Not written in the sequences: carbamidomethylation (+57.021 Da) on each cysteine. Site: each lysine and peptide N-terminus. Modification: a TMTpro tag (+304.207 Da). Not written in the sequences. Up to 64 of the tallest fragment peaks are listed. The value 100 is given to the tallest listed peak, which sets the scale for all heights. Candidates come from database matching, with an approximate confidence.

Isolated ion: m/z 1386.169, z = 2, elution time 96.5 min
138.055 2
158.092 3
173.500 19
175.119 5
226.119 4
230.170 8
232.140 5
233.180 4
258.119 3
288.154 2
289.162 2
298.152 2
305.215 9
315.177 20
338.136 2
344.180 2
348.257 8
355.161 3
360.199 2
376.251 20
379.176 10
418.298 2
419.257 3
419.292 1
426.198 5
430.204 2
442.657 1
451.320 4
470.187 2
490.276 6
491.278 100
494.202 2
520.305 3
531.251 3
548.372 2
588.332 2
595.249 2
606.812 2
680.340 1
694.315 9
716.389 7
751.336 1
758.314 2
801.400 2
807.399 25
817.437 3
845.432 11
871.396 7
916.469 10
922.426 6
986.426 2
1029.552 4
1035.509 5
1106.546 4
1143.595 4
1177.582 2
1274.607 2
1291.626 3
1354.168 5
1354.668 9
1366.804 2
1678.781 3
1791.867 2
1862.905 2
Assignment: ADPQEAINCLNAAIDIYTDM(ox)GR - 0.99
Modified residues: oxidation on M20
Monoisotopic mass: 2770.3227 Da
Matched intensity: 80%
Precursor neutral mass: 2770.323 Da
Stretches of unproven order: C9-I14
Annotated peaks:
138.055 2 none
158.092 3 y1-NH3
173.500 19 none
175.119 5 y1
226.119 4 int PQ
230.170 8 none
232.140 5 y2
233.180 4 none
258.119 3 none
288.154 2 none
289.162 2 none
298.152 2 none
305.215 9 whole tag
315.177 20 y3-CH4SO
338.136 2 none
344.180 2 none
348.257 8 a1
355.161 3 int PQE
360.199 2 none
376.251 20 b1
379.176 10 y3
418.298 2 none
419.257 3 none
419.292 1 none
426.198 5 int PQEA
430.204 2 y4-CH4SO
442.657 1 none
451.320 4 none
470.187 2 int DPQE
490.276 6 none
491.278 100 b2
494.202 2 y4
520.305 3 none
531.251 3 y5-CH4SO
548.372 2 none
588.332 2 b3
595.249 2 y5
606.812 2 none
680.340 1 none
694.315 9 y6-CH4SO
716.389 7 b4
751.336 1 none
758.314 2 y6
801.400 2 none
807.399 25 y7-CH4SO
817.437 3 a5
845.432 11 b5
871.396 7 y7
916.469 10 b6
922.426 6 y8-CH4SO
986.426 2 y8
1029.552 4 b7
1035.509 5 y9-CH4SO
1106.546 4 y10-CH4SO
1143.595 4 b8
1177.582 2 y11-CH4SO
1274.607 2 none
1291.626 3 y12-CH4SO
1354.168 5 precursor-CH4SO++
1354.668 9 precursor-CH4SO++ isotope
1366.804 2 none
1678.781 3 y15-CH4SO
1791.867 2 y16-CH4SO
1862.905 2 y17-CH4SO

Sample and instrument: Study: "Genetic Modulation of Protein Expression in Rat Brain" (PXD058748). Organism(s): Rattus norvegicus. Sample conditions: material: whole brain. Peptides were produced with trypsin as the protease. The peptide ions were fragmented by HCD; the mass spectrometer was Orbitrap Fusion.